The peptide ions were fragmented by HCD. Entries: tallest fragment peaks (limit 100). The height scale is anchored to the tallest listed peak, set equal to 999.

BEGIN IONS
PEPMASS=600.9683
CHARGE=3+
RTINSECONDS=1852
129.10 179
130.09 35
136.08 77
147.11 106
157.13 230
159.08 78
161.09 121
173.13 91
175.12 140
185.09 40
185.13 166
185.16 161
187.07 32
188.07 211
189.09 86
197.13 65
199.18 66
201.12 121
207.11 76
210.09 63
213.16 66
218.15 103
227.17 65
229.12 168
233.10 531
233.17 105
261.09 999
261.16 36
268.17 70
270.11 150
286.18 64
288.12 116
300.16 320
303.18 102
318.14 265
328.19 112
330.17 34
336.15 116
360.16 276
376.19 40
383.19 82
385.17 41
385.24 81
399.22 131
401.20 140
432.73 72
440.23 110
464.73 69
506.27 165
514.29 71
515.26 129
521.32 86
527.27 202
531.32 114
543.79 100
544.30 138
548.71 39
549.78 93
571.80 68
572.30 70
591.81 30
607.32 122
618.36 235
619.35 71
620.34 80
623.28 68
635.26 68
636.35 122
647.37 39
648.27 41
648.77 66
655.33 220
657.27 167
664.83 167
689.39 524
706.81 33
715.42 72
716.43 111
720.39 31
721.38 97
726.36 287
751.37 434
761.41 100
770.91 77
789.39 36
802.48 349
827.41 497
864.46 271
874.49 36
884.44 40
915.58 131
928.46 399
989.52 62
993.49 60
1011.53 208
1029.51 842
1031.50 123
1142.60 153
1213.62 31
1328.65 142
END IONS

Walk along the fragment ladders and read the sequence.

The precursor m/z of 600.9683 at charge 3+ translates to a neutral mass of 1799.883 Da.

y-ion ladder, read starting at the C-terminus, from H2O plus a proton (19.018):
y1 175.12: +156.10 = R
y2 303.18: +128.06 = Q
y3 440.23: +137.05 = H
y4 527.27: +87.04 = S
y5 655.33: +128.06 = Q
y6 726.36: +71.03 = A
y7 827.41: +101.05 = T
y8 928.46: +101.05 = T
y9 1029.51: +101.05 = T
y10 1142.60: +113.09 = L/I
y11 1213.62: +71.02 = A
y12 1328.65: +115.03 = D
Subtracting the last y ion from MH+: 472.24 = a gap of unknown composition

b ladder, starting at 1.007 for a proton, read from the N-terminus:
b2 261.09: +260.08 = possibly E + M (order not shown)
b3 360.16: +99.07 = V

From b 360.16, y 1328.65 and the neutral mass: 113.09 = L/I

The steps fix [260.08]VLDALTTTAQSHQR, where a mass stands for residues that they leave open. Read L as L or I.

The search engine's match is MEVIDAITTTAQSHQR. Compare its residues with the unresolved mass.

- ME: calculated 260.083, observed 260.08
The whole peptide comes to 1799.884 Da, against 1799.883 measured.

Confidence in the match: 99%
Assignments:
* 175.12 = y_1
* 233.10 = a_2
* 261.09 = b_2
* 268.17 = int AIT-H2O
* 286.18 = int AIT
* 300.16 = int IDA
* 303.18 = y_2
* 328.19 = int VID
* 360.16 = b_3
* 399.22 = int VIDA
* 401.20 = int DAIT
* 440.23 = y_3
* 464.73 = y_8 2+
* 515.26 = y_9 2+
* 527.27 = y_4
* 571.80 = y_10 2+
* 572.30 = y_10 2+ isotope
* 607.32 = y_11 2+
* 655.33 = y_5
* 664.83 = y_12 2+
* 721.38 = y_13 2+
* 726.36 = y_6
* 770.91 = y_14 2+
* 827.41 = y_7
* 928.46 = y_8
* 1029.51 = y_9
* 1142.60 = y_10
* 1213.62 = y_11
* 1328.65 = y_12